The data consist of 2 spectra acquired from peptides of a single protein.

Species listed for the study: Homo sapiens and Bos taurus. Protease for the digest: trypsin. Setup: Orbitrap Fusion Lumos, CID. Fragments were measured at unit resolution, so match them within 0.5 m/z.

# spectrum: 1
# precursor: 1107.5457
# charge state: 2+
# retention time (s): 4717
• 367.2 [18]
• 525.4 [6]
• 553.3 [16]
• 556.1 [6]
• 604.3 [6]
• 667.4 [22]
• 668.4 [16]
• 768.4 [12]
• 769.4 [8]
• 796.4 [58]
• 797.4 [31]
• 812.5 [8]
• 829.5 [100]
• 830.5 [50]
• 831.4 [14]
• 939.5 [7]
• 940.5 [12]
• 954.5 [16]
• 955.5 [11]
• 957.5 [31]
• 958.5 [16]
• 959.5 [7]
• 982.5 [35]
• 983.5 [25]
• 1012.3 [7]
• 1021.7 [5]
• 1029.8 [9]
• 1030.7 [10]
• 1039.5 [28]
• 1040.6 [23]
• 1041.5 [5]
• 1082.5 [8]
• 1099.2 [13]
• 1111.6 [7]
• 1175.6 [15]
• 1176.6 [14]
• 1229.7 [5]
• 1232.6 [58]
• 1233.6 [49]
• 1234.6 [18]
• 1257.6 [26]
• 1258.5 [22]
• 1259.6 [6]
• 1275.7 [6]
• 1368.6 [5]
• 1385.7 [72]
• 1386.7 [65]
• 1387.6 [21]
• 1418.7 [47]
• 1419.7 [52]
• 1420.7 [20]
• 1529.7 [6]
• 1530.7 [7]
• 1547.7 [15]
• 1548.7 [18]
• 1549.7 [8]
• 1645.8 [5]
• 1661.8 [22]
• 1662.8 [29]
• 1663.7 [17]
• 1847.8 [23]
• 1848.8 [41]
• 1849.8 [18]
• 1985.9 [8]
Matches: {"[TMT6plex]-HWNEWGAFQPQMQAVR": "very strong, 99%"}
Ions assigned: 604.3 = y5; 829.5 = y7 +PQ; 957.5 = y8 +Q; 1175.6 = y10 +AF; 1232.6 = y11 +G; 1418.7 = y12 +W; 1547.7 = y13 +E; 1661.8 = y14 +N; 1847.8 = y15 +W; 367.2 = b1 +[TMT6plex]-H; 553.3 = b2 +W; 667.4 = b3 +N; 796.4 = b4 +E; 982.5 = b5 +W; 1039.5 = b6 +G; 1257.6 = b8 +AF; 1385.7 = b9 +Q; 812.5 = y7-NH3; 939.5 = y8-H2O; 940.5 = y8-NH3; 1529.7 = y13-H2O; 1530.7 = y13-NH3; 1368.6 = b9-NH3; 525.4 = a2; 768.4 = a4; 954.5 = a5; 1082.5 = a7; 1229.7 = a8; 797.4 = b4 iso1; 830.5 = y7 iso1; 958.5 = y8 iso1; 983.5 = b5 iso1; 1040.6 = b6 iso1; 1176.6 = y10 iso1; 1233.6 = y11 iso1; 1258.5 = b8 iso1; 1386.7 = b9 iso1; 1419.7 = y12 iso1

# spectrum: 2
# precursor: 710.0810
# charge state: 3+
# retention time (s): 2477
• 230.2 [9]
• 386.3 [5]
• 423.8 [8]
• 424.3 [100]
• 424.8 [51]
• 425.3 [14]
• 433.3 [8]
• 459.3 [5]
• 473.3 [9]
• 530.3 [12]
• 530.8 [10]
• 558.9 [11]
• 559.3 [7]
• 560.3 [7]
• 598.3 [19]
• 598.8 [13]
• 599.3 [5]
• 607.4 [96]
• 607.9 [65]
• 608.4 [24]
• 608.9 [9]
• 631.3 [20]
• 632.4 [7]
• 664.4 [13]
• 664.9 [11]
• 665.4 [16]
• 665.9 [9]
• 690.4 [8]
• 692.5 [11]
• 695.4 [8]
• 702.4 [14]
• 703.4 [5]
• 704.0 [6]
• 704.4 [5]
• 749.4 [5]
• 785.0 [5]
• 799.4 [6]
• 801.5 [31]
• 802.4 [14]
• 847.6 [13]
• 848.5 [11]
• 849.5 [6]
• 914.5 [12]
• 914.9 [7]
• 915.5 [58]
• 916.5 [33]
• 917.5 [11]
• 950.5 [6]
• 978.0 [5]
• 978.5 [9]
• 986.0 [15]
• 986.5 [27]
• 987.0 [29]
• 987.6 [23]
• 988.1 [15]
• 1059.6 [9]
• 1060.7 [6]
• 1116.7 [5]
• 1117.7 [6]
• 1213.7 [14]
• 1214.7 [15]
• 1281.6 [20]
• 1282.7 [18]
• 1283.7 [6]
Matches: {"[TMT6plex]-ASATAAVNPGPDGK[TMT6plex]GK[TMT6plex]": "very strong, 99%"}
Ions assigned: 433.3 = y2 +GK[TMT6plex]; 847.6 = y4 +GK[TMT6plex]; 424.3 = y4 2+; 1059.6 = y6 +PD; 530.3 = y6 2+; 1116.7 = y7 +G; 558.9 = y7 2+; 1213.7 = y8 +P; 607.4 = y8 2+; 664.4 = y9 2+ +N; 749.4 = y11 2+ +AV; 785.0 = y12 2+ +A; 914.5 = y15 2+ +SAT; 459.3 = b3 +[TMT6plex]-ASA; 230.2 = b3 2+; 631.3 = b5 +TA; 702.4 = b6 +A; 801.5 = b7 +V; 915.5 = b8 +N; 1281.6 = b12; 598.3 = y8-H2O 2+; 704.0 = parent-H2O 3+; 703.4 = b6 iso1; 802.4 = b7 iso1; 916.5 = b8 iso1; 1060.7 = y6 iso1; 1282.7 = b12 iso1

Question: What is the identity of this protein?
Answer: Beta-crystallin B1 (CRYBB1, P07318, Bos taurus).

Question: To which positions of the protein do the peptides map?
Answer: ASATAAVNPGPDGKGK (8-23), HWNEWGAFQPQMQAVR (216-231).

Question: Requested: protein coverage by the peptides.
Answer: 32 of 253 residues (13%).